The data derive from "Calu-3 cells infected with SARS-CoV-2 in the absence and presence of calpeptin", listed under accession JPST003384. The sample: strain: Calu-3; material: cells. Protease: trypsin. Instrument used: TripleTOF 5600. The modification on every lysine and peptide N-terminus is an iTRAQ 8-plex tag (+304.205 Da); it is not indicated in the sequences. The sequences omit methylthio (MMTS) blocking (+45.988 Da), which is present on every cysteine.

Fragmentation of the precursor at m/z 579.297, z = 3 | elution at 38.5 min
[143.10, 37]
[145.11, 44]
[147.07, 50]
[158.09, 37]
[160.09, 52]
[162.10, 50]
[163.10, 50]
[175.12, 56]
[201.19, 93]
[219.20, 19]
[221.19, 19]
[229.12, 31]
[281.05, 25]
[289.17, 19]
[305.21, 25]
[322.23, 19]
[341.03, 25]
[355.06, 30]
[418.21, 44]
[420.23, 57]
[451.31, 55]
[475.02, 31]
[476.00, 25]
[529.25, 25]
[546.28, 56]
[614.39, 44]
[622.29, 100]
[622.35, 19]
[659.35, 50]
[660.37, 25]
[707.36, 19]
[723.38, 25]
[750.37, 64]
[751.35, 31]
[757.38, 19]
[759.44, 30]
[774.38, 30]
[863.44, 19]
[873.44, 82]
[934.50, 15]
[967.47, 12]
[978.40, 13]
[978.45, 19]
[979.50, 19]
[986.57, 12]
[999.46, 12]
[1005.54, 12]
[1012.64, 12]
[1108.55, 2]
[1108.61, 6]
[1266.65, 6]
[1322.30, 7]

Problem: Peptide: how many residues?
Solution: 12 residues.

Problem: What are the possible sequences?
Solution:
* DSDQLDVIQENR 0.99

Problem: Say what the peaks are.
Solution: y1-NH3 at 158.09, y1 at 175.12, y2 at 289.17, y3 at 418.21, b1 at 420.23, b3 at 622.29, y5 at 659.35, b4 at 750.37, b5 at 863.44, y7 at 873.44, b6 at 978.45

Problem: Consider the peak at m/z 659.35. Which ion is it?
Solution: The peak at m/z 659.35 belongs to y5, i.e. the last 5 residues (IQENR), charge 1+.

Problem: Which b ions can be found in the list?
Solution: b1, b3, b4, b5 and b6.

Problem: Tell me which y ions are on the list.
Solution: y1, y2, y3, y5 and y7.

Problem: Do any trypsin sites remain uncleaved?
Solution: There are none.